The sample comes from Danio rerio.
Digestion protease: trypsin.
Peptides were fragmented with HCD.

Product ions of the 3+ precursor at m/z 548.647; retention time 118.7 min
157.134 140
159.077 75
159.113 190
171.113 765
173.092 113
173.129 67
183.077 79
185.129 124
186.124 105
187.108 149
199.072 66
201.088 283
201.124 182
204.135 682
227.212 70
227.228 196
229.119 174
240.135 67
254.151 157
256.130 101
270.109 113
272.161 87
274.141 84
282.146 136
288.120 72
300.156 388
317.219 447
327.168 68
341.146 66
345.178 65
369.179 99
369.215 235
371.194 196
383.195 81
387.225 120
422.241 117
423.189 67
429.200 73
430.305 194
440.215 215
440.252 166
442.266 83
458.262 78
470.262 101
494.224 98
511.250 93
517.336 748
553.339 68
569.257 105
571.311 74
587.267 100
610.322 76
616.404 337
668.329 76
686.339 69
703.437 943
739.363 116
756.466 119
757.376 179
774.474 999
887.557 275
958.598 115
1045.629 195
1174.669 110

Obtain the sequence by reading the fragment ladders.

The uncharged mass of the precursor at m/z 548.647 (3+) is 1642.919 Da.

Reading the y ions from the C-terminus, with water plus a proton (19.018) as the start:
y2 204.135: +185.117 = a gap that could be G + K
y3 317.219: +113.084 = L/I
y4 430.305: +113.086 = L/I
y5 517.336: +87.031 = S
y6 616.404: +99.068 = V
y7 703.437: +87.033 = S
y8 774.474: +71.037 = A
y9 887.557: +113.083 = L/I
y10 958.598: +71.041 = A
y11 1045.629: +87.031 = S
y12 1174.669: +129.040 = E
Whole peptide (MH+) minus the last y ion: 469.26 = unidentified residues

b ladder, starting at 1.007 for a proton, read from the N-terminus:
b2 171.113: +170.106 = a gap that could be A + V, or G + L/I
b3 300.156: +129.043 = E
b4 371.194: +71.038 = A
b5 470.262: +99.068 = V
b7 686.339: +216.077 = a gap that could be C + L/I, or D + T, or E + S
b8 757.376: +71.037 = A

Combined: {170.106}EAVESALASVSLL{185.117}. These steps give only the mass of each gap. Mass does not tell L from I, so L stands for either.

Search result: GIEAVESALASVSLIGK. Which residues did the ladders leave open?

GI weighs 170.106, for the gap of 170.106.
GK weighs 185.116, for the gap of 185.117.
Whole peptide: calculated 1642.914 Da, measured 1642.919.

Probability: 99%
Annotated peaks: {"y2": 204.135, "y3": 317.219, "y3(2+)": 159.113, "y4": 430.305, "y5": 517.336, "y6": 616.404, "y7": 703.437, "y8": 774.474, "y9": 887.557, "y10": 958.598, "y11": 1045.629, "y12": 1174.669, "b2": 171.113, "b3": 300.156, "b4": 371.194, "b5": 470.262, "b7": 686.339, "b8": 757.376, "y2-H2O": 186.124, "y2-NH3": 187.108, "y8-H2O": 756.466, "b3-H2O": 282.146, "b7-H2O": 668.329, "b8-H2O": 739.363, "a3": 272.161, "a5": 442.266, "internal-AL-CO": 157.134, "internal-SA": 159.077, "internal-EA-CO": 173.092, "internal-SL-CO": 173.129, "internal-EA-H2O": 183.077, "internal-AL": 185.129, "internal-EA": 201.088, "internal-SL": 201.124, "internal-VE": 229.119, "internal-SVS-H2O": 256.130, "internal-ESA-H2O": 270.109, "internal-SVS": 274.141, "internal-ESA": 288.120, "internal-ASVS": 345.178, "internal-SVSL": 387.225, "internal-EAVE": 429.200}